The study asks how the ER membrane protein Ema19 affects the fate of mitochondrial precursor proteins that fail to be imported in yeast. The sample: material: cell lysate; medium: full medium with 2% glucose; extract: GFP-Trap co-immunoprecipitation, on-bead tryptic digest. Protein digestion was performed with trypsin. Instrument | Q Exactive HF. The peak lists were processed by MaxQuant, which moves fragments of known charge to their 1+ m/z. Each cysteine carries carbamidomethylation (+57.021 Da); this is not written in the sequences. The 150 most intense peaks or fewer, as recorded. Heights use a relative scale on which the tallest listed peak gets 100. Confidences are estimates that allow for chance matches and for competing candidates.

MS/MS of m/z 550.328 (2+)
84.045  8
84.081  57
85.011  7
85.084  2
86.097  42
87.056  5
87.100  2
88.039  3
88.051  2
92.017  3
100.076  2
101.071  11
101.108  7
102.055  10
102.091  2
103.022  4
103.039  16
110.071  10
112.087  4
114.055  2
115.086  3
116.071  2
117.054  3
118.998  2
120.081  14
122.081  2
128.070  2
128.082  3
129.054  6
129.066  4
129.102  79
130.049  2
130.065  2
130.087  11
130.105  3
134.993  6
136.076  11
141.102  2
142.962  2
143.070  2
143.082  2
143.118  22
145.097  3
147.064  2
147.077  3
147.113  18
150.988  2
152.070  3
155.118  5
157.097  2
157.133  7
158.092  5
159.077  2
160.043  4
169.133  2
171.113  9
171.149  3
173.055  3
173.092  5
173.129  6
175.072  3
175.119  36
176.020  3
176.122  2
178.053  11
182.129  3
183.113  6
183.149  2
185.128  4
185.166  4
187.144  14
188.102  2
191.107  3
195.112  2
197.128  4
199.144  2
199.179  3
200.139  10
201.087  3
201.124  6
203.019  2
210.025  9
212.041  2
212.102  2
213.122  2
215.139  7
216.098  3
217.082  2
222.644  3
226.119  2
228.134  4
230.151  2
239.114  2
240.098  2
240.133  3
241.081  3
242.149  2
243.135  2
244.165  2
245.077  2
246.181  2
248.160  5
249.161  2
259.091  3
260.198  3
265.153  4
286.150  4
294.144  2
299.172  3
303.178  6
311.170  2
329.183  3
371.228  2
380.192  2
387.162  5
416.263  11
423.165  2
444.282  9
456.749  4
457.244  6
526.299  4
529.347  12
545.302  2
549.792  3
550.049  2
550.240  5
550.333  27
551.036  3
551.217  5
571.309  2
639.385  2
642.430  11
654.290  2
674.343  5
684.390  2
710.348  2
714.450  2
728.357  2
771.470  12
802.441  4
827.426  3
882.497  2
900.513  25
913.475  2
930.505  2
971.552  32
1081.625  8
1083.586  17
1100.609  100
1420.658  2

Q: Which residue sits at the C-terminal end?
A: Arginine (R)

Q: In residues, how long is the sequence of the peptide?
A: 9 residues in total.

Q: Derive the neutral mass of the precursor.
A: (m/z − 1.00728) × 2 = 1098.641 Da.

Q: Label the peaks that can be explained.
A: 84.045 (imm E-18); 84.081 (imm K-17); 85.084 (imm K-17 13C); 86.097 (imm L/I); 87.100 (imm L/I 13C); 101.071 (imm Q); 101.108 (a1); 102.055 (imm E); 112.087 (imm R-17); 158.092 (y1-17); 175.119 (y1); 176.122 (y1 13C); 182.129 (b2-18); 183.113 (b2-17); 200.139 (b2); 286.150 (y2-17); 303.178 (y2); 311.170 (b3-18); 329.183 (b3); 416.263 (y3); 529.347 (y4); 571.309 (b5); 642.430 (y5); 684.390 (b6); 771.470 (y6); 882.497 (y7-18); 900.513 (y7); 971.552 (y8)

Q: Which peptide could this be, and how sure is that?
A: KAEEILLQR
Posterior probability: 0.99

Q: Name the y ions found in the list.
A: y1, y2, y3, y4, y5, y6, y7 and y8.